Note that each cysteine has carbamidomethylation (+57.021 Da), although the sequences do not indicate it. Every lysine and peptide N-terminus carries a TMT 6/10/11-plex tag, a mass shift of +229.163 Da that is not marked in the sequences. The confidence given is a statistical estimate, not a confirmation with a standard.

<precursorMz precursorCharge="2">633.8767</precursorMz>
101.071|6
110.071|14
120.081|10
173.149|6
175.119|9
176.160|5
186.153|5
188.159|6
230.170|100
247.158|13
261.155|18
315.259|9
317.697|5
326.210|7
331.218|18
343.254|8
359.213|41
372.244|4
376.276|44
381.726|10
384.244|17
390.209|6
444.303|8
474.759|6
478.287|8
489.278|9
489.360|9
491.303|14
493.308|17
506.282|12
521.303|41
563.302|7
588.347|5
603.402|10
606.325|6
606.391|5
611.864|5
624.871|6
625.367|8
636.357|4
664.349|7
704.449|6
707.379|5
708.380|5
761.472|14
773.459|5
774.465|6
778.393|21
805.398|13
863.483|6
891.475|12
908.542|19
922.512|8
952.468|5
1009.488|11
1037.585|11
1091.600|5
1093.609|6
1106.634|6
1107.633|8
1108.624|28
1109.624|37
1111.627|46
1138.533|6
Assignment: EFGTNIK (0.99)
Modifications: only the fixed ones; Formula: C52[13C]8H97N11[15N]2O16; Precursor mass error: +0.2 ppm; Bond coverage: 6 of 6; Species: Rattus norvegicus; Measured neutral mass: 1265.739 Da; Order not shown by the fragments: none
Fragment ions:
  120.081 Imm-F
  230.170 tag ion
  331.218 a1
  359.213 b1
  376.276 y1
  478.287 a2
  489.360 y2
  506.282 b2
  563.302 b3
  603.402 y3
  624.871 precursor-H2O++
  625.367 precursor-NH3++
  636.357 a4
  664.349 b4
  704.449 y4
  761.472 y5
  778.393 b5
  863.483 a6
  891.475 b6
  908.542 y6

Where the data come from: The sample analysed here came from Rattus norvegicus. Experimental condition: strain: INS-1E; material: cell lysate; medium: Krebs-Ringer bicarbonate HEPES buffer; multiplexed conditions: high glucose 16.7 mM and low glucose 2.5 mM at 5, 30 and 60 min. The proteins underwent trypsin digestion. Instrument = LTQ Orbitrap Elite.